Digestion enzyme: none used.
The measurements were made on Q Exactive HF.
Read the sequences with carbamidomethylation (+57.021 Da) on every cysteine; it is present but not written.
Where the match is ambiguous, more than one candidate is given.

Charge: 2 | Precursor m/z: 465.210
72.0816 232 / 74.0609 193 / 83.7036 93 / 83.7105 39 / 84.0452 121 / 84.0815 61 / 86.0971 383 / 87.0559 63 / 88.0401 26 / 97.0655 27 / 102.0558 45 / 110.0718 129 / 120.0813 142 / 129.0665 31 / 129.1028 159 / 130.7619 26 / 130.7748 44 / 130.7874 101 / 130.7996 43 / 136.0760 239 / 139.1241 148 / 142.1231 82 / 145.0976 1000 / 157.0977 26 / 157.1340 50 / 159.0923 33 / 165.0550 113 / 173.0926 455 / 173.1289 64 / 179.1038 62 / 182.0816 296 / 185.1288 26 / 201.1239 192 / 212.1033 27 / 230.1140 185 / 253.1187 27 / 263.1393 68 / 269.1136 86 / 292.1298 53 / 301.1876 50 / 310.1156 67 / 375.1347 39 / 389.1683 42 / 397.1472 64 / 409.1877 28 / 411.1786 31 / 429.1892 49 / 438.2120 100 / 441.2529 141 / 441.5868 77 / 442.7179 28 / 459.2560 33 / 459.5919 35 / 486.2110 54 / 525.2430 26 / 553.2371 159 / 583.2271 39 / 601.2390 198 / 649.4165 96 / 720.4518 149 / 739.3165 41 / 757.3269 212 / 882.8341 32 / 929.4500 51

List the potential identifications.
TAGVDGHSW
Match confidence: 0.99

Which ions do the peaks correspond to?
Imm-V 72.0816
a1 74.0609
Imm-D 88.0401
Imm-H 110.0718
int. AG 129.0665
int. GV-CO 129.1028
a2 145.0976
int. GV 157.0977
Imm-W 159.0923
b2 173.0926
b3-H2O 212.1033
b3 230.1140
y2 292.1298
int. DGH 310.1156
int. DGHS 397.1472
y3-H2O 411.1786
y3 429.1892
y4 486.2110
y5-H2O 583.2271
y5 601.2390
y7-H2O 739.3165
y7 757.3269